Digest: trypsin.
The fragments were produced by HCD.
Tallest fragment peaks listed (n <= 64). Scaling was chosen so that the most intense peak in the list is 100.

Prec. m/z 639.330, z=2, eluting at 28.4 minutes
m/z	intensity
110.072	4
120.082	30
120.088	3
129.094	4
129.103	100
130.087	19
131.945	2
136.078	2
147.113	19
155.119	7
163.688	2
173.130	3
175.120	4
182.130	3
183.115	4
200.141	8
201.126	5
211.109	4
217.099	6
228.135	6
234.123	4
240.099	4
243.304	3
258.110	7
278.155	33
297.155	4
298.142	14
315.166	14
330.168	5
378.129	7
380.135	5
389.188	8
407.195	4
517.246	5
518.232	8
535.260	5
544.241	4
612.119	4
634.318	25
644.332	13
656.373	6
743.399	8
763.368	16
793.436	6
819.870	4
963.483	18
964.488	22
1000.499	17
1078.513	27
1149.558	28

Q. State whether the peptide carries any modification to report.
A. Yes - deamidation on Q9.

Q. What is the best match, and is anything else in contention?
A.
1) KADSLEVQQ[Deamidated]MK 90%

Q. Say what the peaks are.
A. 129.103 y1-H2O, 130.087 y1-NH3, 147.113 y1, 173.130 int. SL-CO, 182.130 b2-H2O, 183.115 b2-NH3, 200.141 b2, 201.126 int. SL, 228.135 int. VQ, 258.110 int. QQ[Deamidated], 278.155 y2, 297.155 b3-H2O, 298.142 b3-NH3, 315.166 b3, 330.168 int. SLE, 389.188 y3-H2O, 407.195 y3, 517.246 y4-H2O, 518.232 y4-NH3, 535.260 y4, 634.318 y5, 644.332 b6, 743.399 b7, 763.368 y6, 963.483 y8, 964.488 y8 13C, 1000.499 b9, 1078.513 y9, 1149.558 y10

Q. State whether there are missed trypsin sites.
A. 1, C-terminal to K1.